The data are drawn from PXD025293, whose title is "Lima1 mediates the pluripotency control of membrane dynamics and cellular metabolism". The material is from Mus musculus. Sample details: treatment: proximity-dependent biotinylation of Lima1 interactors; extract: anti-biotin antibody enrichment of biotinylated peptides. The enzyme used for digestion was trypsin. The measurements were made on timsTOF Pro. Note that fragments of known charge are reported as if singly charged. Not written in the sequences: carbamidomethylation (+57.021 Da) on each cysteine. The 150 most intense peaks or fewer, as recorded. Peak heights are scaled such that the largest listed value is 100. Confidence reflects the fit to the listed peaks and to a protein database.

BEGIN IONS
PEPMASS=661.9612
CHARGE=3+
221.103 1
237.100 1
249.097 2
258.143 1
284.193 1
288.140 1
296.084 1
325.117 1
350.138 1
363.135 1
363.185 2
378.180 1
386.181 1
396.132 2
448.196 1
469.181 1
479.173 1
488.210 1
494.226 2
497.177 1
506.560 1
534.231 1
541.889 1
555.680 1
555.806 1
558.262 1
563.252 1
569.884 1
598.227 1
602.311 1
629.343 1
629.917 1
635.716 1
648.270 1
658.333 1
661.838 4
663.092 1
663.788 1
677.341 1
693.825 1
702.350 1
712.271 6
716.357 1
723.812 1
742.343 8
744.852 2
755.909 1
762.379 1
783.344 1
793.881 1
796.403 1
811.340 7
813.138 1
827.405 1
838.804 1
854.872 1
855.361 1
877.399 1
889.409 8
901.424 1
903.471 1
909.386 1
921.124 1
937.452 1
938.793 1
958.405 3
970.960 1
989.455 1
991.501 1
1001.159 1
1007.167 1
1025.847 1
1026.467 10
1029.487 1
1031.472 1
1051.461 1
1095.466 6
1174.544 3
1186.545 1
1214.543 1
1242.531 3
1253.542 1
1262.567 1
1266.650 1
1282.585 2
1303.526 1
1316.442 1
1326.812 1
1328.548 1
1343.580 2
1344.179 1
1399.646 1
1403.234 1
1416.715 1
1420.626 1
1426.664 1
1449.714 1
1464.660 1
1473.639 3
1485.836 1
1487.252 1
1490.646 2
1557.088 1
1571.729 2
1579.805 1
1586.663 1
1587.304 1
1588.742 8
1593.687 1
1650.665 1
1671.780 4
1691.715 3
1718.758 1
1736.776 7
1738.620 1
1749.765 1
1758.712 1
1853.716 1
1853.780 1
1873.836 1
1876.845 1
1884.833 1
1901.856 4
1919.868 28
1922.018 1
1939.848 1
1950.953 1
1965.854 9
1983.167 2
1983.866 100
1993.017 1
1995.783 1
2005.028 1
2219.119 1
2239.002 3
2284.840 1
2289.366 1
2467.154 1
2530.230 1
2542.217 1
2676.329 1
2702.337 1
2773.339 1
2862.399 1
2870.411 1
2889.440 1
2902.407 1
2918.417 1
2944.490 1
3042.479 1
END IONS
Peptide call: (pyro)-EHM(ox)TTNVFHFTFMSEK
Chance of being right: 0.75
Alternatives: anything else (0.25)
Measured neutral mass: 1982.862 Da
Peak labels:
  221.103 a2
  249.097 b2
  258.143 y2-H2O
  350.138 int. M(ox)TT
  363.185 y3
  386.181 int. HFT
  396.132 b3
  479.173 b4-H2O
  494.226 y4
  497.177 b4
  534.231 b5-CH4SO
  598.227 b5
  648.270 b6-CH4SO
  693.825 y11++
  712.271 b6
  742.343 y6
  783.344 a7
  811.340 b7
  889.409 y7
  958.405 b8
  1026.467 y8
  1031.472 b9-CH4SO
  1095.466 b9
  1214.543 a10
  1242.531 b10
  1343.580 b11
  1490.646 b12
  1588.742 y13
  1671.780 y14-CH4SO
  1718.758 y14-NH3
  1983.866 precursor